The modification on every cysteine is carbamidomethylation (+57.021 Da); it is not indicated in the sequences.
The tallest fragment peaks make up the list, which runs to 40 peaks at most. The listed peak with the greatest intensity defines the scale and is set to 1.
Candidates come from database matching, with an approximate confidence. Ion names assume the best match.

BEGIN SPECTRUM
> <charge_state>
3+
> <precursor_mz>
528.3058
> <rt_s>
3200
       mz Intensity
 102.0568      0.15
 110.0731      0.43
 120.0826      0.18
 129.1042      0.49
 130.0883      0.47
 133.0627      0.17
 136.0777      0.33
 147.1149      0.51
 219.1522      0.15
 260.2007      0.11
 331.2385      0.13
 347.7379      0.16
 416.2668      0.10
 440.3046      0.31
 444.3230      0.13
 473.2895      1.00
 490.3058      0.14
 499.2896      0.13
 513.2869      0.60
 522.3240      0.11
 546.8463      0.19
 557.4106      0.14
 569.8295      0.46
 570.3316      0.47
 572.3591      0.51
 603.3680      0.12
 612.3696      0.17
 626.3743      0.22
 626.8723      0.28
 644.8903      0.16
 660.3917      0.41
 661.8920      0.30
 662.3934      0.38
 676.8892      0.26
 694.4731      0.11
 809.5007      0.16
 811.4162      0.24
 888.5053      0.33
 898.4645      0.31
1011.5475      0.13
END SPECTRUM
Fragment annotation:
473.29	y5
572.36	y6
898.46	b8
102.06	imm E
1011.55	b9
416.27	y4
Best match: KTPEAIEEIVGAAVR (confidence 90%)
PTMs: none
Chemical formula: C69H119N19O23
Calculated monoisotopic mass: 1581.8726 Da
Precursor mass error: +14.5 ppm
Explained intensity: 20%
Bond coverage: 4 of 14
Species: Brochothrix thermosphacta
Measured neutral mass: 1581.896 Da
Probably mixed in: RVALYGIDHLIALK (3+, m/z 528.00): y1 147.11, y2 260.20, y3 331.24, b4 440.30, y4 444.32, y5 557.41, b5 603.37, b6 660.39, y6 694.47, y7 809.50, b8 888.51

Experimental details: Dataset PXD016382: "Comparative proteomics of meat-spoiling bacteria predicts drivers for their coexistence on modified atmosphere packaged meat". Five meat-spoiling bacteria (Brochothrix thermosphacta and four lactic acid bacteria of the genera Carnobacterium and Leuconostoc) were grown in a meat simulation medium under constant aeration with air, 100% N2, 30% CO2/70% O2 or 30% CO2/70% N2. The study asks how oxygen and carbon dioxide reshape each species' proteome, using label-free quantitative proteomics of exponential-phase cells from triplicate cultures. Recorded for this sample: material: bacterial cells; medium: meat simulation medium; time: exponential growth phase. Digested with trypsin. Fragmentation was carried out by HCD, with Q Exactive HF-X as the instrument.